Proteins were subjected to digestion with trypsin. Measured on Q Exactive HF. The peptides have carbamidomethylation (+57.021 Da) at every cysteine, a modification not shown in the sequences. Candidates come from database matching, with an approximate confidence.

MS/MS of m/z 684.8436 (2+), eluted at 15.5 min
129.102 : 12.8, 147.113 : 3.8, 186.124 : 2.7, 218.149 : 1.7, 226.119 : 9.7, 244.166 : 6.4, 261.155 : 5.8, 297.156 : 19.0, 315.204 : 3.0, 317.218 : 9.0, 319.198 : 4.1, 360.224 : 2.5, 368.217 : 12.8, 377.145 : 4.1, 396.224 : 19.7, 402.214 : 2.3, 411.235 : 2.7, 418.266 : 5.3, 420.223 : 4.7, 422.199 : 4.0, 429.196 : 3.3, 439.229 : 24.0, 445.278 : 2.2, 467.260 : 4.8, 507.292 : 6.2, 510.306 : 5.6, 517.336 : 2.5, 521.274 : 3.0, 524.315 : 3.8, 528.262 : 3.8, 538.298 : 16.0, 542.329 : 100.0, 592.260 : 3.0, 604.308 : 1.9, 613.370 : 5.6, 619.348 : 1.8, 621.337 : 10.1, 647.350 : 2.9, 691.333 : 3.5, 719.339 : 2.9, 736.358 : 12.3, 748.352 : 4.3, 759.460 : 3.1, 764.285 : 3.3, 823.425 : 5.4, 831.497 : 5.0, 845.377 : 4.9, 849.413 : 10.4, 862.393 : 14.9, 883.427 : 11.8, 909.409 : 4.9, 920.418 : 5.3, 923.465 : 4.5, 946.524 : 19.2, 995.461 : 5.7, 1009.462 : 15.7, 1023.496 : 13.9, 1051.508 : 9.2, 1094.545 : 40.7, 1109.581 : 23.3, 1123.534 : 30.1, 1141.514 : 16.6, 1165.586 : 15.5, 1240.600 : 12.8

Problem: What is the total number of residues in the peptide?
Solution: A total of 12 residues.

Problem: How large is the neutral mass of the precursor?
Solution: 1367.673 Da, found by subtracting 1.00728 from the m/z and multiplying the difference by 2.

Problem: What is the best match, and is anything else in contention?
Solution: KVSYHGSSYNVK
Certainty: confident

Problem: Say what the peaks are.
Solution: 129.102: y1-H2O; 147.113: y1; 315.204: b3; 360.224: y3; 736.358: y7-H2O; 1009.462: b9; 1123.534: b10; 1141.514: y10; 1240.600: y11